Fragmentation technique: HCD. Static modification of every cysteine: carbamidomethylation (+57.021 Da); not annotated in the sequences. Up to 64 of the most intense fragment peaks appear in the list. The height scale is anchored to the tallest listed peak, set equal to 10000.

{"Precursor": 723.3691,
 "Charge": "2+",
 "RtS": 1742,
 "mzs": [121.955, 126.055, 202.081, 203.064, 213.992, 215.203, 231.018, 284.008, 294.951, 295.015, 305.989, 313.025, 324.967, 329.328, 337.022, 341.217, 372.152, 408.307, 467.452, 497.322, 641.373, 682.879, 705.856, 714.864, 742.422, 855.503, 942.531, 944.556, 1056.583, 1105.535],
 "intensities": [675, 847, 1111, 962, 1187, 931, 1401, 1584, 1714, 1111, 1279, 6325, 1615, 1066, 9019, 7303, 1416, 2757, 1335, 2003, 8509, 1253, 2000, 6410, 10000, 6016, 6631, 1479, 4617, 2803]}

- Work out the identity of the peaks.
  - 341.217: y3+ +PPK
- 497.322: y4+ +R
- 641.373: y6+ +GS
- 742.422: y7+ +T
- 855.503: y8+ +L
- 942.531: y9+ +S
- 1056.583: y10+ +N
- 202.081: b3+ +GGS
- 1105.535: b12+
- 372.152: b5-H2O+
- 714.864: parent-NH3++

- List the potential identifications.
  GGSSTNSLTGSRPPK (prob. 99%)

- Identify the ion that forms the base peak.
  m/z: 742.422 | Ion: y7+ | Description: the last 7 residues (TGSRPPK), charge 1+

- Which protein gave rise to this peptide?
  Early estrogen-induced gene 1 protein (EEIG1, Q5T9C2), residues 183 to 197.